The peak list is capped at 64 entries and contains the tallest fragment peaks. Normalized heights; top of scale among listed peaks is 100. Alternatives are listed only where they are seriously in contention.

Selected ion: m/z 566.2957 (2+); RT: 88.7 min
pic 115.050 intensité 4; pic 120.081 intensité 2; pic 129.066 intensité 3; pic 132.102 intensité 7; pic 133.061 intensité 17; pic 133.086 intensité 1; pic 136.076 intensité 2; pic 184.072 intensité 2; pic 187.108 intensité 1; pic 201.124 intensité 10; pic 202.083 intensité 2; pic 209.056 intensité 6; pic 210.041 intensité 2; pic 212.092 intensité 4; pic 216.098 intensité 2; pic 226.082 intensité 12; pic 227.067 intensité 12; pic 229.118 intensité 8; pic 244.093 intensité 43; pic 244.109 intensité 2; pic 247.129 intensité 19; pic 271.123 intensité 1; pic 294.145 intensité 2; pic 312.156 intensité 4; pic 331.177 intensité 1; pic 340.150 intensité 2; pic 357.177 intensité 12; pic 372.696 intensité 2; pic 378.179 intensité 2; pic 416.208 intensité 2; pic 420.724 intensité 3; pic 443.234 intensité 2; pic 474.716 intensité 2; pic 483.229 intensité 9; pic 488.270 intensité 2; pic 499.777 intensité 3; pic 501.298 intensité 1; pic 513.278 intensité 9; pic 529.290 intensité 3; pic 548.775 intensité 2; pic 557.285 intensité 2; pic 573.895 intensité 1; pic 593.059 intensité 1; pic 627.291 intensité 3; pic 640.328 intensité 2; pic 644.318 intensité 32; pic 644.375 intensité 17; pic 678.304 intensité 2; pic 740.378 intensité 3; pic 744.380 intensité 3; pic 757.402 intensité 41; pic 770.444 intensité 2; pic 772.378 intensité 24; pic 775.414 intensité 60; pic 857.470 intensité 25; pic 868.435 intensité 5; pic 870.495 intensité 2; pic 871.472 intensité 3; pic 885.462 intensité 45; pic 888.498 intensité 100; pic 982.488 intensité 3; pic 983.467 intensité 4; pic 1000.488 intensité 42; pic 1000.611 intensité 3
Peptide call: DQLMRQLDL
Confidence in the match: 99%
Modifications: none; Theoretical neutral mass: 1130.5754 Da; Matched intensity: 84%; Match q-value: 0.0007; Neutral mass: 1130.577 Da; Stretches of unproven order: D1-Q2
Ions assigned:
m/z 132.10: y1
m/z 216.10: a2
m/z 226.08: b2-18
m/z 227.07: b2-17
m/z 229.12: y2-18
m/z 244.09: b2
m/z 247.13: y2
m/z 340.15: b3-17
m/z 357.18: b3
m/z 378.18: b6-17(2+)
m/z 416.21: MRQ internal
m/z 443.23: b7(2+)
m/z 488.27: y4
m/z 499.78: y8-18(2+)
m/z 513.28: RQLD internal
m/z 529.29: QLMR internal
m/z 557.29: prec-18(2+)
m/z 627.29: b5-17
m/z 644.32: b5
m/z 644.38: y5
m/z 744.38: a6
m/z 757.40: y6-18
m/z 772.38: b6
m/z 775.41: y6
m/z 857.47: a7
m/z 868.44: b7-17
m/z 870.50: y7-18
m/z 871.47: y7-17
m/z 885.46: b7
m/z 888.50: y7
m/z 983.47: b8-17
m/z 1000.49: b8

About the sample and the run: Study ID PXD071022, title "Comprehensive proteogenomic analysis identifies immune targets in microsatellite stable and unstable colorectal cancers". Sample origin: Homo sapiens. Sample conditions: material: primary tumor tissue (colon); clinical group: colorectal adenocarcinoma; extract: HLA class I peptides (W6/32 immunoprecipitation). Prep note: protease digestion skipped. MS used: Orbitrap Ascend.